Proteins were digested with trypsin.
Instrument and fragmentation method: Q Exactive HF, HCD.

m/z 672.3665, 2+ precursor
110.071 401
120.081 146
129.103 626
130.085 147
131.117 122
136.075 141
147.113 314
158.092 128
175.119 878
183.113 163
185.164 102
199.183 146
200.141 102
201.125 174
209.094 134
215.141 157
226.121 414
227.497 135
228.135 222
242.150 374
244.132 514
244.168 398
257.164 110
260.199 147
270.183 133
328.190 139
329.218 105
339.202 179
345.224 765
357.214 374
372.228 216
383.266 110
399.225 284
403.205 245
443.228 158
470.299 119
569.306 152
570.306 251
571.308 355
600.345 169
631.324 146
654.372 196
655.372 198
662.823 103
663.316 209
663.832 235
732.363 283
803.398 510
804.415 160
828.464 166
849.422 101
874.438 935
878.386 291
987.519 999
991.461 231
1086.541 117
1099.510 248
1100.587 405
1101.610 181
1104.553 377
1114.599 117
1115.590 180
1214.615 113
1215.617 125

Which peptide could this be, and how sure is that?
1. DKILAATIDNNR - 0.99

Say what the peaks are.
158.092 y1-17, 175.119 y1, 226.121 b2-18, 244.132 b2, 329.218 a3, 339.202 b3-18, 357.214 b3, 403.205 y3, 470.299 b4, 631.324 y5, 732.363 y6, 803.398 y7, 874.438 y8, 987.519 y9

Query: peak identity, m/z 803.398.
Peak at m/z 803.398, assigned y7: the last 7 residues (ATIDNNR), charge 1+.

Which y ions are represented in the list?
y1, y3, y5, y6, y7, y8 and y9.